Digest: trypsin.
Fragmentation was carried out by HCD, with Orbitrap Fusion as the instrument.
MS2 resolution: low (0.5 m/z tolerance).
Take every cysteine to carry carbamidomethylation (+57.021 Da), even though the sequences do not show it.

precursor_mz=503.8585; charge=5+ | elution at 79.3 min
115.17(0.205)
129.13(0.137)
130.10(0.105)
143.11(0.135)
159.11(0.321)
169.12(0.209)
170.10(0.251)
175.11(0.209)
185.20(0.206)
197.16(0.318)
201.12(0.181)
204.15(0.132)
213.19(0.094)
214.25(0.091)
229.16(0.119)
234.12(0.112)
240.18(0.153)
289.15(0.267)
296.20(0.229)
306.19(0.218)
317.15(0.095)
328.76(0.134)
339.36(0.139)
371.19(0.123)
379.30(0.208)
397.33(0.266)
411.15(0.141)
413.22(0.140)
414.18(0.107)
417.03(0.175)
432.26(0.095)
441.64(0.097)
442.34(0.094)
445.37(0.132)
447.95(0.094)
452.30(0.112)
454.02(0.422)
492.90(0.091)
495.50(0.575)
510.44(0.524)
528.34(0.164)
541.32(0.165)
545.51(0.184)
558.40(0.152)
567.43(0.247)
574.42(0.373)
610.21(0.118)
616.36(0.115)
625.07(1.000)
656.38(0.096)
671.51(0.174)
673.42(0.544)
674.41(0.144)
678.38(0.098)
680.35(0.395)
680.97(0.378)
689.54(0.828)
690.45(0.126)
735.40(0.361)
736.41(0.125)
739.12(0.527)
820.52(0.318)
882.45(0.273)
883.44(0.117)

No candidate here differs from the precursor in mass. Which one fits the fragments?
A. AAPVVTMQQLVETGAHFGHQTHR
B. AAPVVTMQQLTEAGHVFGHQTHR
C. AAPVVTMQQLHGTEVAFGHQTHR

It is A, AAPVVTMQQLVETGAHFGHQTHR. Ion matches (b and y): 19 for A, 13 for B and 13 for C.

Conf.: 99%
Assignments:
- 115.17: a2
- 143.11: b2
- 175.11: y1
- 240.18: b3
- 339.36: b4
- 413.22: y3
- 510.44: y8 2+
- 541.32: y4
- 574.42: y10 2+
- 625.07: y11 2+
- 678.38: y5
- 689.54: y12 2+
- 735.40: y6
- 736.41: y6 13C
- 739.12: y13 2+
- 882.45: y7
- 883.44: y7 13C